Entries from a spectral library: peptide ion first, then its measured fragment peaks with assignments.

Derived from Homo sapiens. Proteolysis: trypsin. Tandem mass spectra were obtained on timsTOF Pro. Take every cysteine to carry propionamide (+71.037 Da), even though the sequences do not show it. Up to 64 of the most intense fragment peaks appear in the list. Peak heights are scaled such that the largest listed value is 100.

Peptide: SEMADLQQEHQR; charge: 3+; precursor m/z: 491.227
303.176 / 21.6% y2
311.186 / 12.4%
318.112 / 24.9% int(MAD)
342.216 / 23.8%
347.209 / 13.6%
356.195 / 15.4%
357.181 / 17.9%
382.217 / 20.5%
389.184 / 12.4%
396.179 / 30.1%
404.201 / 15.4% y6-18(2+)
405.194 / 18.0%
413.203 / 15.4% y6(2+)
421.240 / 18.1%
437.217 / 13.0%
438.256 / 11.5%
440.236 / 25.7% y3
442.253 / 17.5%
456.276 / 14.3%
469.747 / 17.1% y7(2+)
470.252 / 18.4% y7(2+)+i
497.284 / 55.2%
499.234 / 11.4%
506.198 / 11.9%
509.283 / 11.4%
517.245 / 76.8%
519.252 / 15.7%
527.257 / 30.2% y8(2+)
534.274 / 12.8%
554.306 / 14.8%
554.792 / 14.0%
561.298 / 12.1%
562.778 / 27.2% y9(2+)
563.311 / 14.1%
569.280 / 48.1% y4
580.319 / 36.4%
598.328 / 59.9%
624.290 / 17.8%
631.321 / 12.2%
633.340 / 66.9%
639.311 / 19.0%
648.328 / 20.7%
666.368 / 11.3%
673.308 / 11.2%
673.350 / 11.8%
679.328 / 32.8% y5-18
680.316 / 26.1% y5-17
683.418 / 29.8%
697.339 / 100.0% y5
709.356 / 16.4%
744.367 / 18.7%
745.369 / 19.8%
749.386 / 20.3%
762.381 / 79.0%
766.387 / 15.6%
808.372 / 49.3% y6-17
812.465 / 17.5%
825.393 / 55.6% y6
840.455 / 28.3%
867.439 / 26.4%
875.470 / 17.6%
878.362 / 14.5%
939.516 / 13.4%
1053.502 / 26.3% y8
Probability: 99%

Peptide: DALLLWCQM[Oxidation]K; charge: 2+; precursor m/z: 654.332
294.147 / 7.3% y2
300.159 / 37.3% b3
300.170 / 12.1%
341.184 / 18.7%
342.204 / 9.3%
344.206 / 11.9%
368.222 / 10.2%
387.147 / 10.8%
395.194 / 9.8%
404.198 / 9.8% y3-18
413.241 / 37.6% b4
414.257 / 10.1%
429.114 / 7.3%
445.174 / 7.1%
454.268 / 8.6%
472.768 / 8.4%
488.680 / 7.0%
489.723 / 7.2%
498.328 / 9.3% a5
516.195 / 8.3%
516.294 / 6.9%
524.183 / 8.6%
526.325 / 16.9% b5
532.256 / 23.0% y4-64
539.335 / 12.3%
544.251 / 7.1%
556.226 / 8.7%
558.784 / 7.5%
581.308 / 7.8%
584.250 / 9.8%
584.789 / 8.0%
596.254 / 45.2% y4
602.276 / 12.3% int(LWCQ)
615.294 / 7.2%
644.842 / 16.8%
685.376 / 30.7%
700.375 / 15.7%
718.337 / 56.0% y5-64
719.330 / 15.6%
754.357 / 11.3%
765.305 / 7.8% y5-17
765.431 / 7.4%
782.332 / 100.0% y5
784.330 / 30.2%
802.426 / 9.2%
804.479 / 7.8%
807.377 / 8.1%
822.439 / 7.1%
831.419 / 57.3% y6-64
831.463 / 8.8%
844.472 / 6.9%
850.450 / 9.4%
863.381 / 8.5%
868.392 / 12.6%
895.417 / 87.4% y6
896.488 / 39.8%
901.518 / 18.2%
901.541 / 8.9%
902.509 / 8.7%
944.500 / 17.3% y7-64
944.525 / 7.8%
968.528 / 8.2%
992.528 / 10.4%
1008.501 / 33.6% y7
Probability: 99%